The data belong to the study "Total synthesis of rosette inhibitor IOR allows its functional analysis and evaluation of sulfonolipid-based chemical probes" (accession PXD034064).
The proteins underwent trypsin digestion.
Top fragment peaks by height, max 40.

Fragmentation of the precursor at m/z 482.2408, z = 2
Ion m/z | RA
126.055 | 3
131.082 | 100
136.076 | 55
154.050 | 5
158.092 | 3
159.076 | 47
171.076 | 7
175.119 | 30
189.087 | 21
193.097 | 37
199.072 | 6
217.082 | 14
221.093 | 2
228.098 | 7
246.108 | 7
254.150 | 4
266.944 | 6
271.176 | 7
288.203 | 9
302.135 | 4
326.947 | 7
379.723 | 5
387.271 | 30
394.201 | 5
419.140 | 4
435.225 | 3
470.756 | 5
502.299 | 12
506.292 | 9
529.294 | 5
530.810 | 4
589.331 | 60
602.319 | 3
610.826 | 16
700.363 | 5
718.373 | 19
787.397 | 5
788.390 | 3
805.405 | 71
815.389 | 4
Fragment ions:
131.08 → a2
805.41 → y7
589.33 → y5
159.08 → b2
387.27 → y3
175.12 → y1
189.09 → SE-CO internal
718.37 → y6
217.08 → SE internal
502.30 → y4
288.20 → y2
228.10 → b3-H2O
271.18 → y2-NH3
246.11 → b3
199.07 → SE-H2O internal
700.36 → y6-H2O
394.20 → y7-H2O(2+)
787.40 → y7-H2O
419.14 → SESD internal
302.14 → SDV internal
158.09 → y1-NH3
Best match: SASESDVLR (confident)
Modifications: none | Theoretical neutral mass: 962.4669 Da | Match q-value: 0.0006 | From protein: Dynein (PTSG_09935, F2UNK1) | Protein positions: 2604-2612 | Organism: Salpingoeca rosetta | Measured neutral mass: 962.467 Da | Residues whose order the peaks leave open: S1-A2